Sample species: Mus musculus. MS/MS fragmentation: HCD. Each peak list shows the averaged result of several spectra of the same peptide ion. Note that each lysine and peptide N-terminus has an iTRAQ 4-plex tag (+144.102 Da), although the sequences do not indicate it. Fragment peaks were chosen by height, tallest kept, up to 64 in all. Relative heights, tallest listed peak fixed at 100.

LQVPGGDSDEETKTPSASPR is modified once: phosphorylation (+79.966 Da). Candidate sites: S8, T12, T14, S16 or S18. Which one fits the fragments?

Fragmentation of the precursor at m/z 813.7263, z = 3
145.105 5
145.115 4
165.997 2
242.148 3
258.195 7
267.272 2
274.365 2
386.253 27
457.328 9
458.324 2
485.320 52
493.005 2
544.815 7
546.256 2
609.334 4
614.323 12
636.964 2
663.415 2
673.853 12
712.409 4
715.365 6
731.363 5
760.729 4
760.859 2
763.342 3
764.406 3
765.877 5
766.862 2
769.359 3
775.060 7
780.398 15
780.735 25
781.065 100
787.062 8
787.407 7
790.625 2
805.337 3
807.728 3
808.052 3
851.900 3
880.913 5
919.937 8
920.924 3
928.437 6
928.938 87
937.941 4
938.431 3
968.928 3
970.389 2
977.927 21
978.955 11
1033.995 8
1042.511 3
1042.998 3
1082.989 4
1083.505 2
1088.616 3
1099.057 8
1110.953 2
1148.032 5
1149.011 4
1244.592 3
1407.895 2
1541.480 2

The modification is assigned to S8: LQVPGGDS(ph)DEETKTPSASPR. A modification at S8 accounts for y9++ at 544.815, y11++ at 673.853 and y12++ at 731.363, whereas one at T12 does not. y9++ at 544.815, y11++ at 673.853 and y7 at 715.365 can be matched with the modification on S8, but not with it on T14. The evidence from y9++ at 544.815, y6 at 614.323 and y11++ at 673.853 fits S8 and not S16.

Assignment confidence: very high
Fragment annotation:
258.195 → b1
386.253 → b2
457.328 → a3
458.324 → a3 M+1
485.320 → b3
544.815 → y9++
609.334 → y10++
614.323 → y6
673.853 → y11++
715.365 → y7
731.363 → y12++
765.877 → y13-H3PO4++
781.065 → precursor-H3PO4+++
807.728 → precursor-H2O+++
808.052 → precursor-NH3+++
851.900 → y15-H3PO4++
928.938 → y17-H3PO4++
968.928 → y17-H2O++
977.927 → y17++
1042.511 → y19-H3PO4++
1042.998 → y19-H3PO4++ M+1
1082.989 → y19-NH3++
1083.505 → y19-NH3++ M+1
1088.616 → y9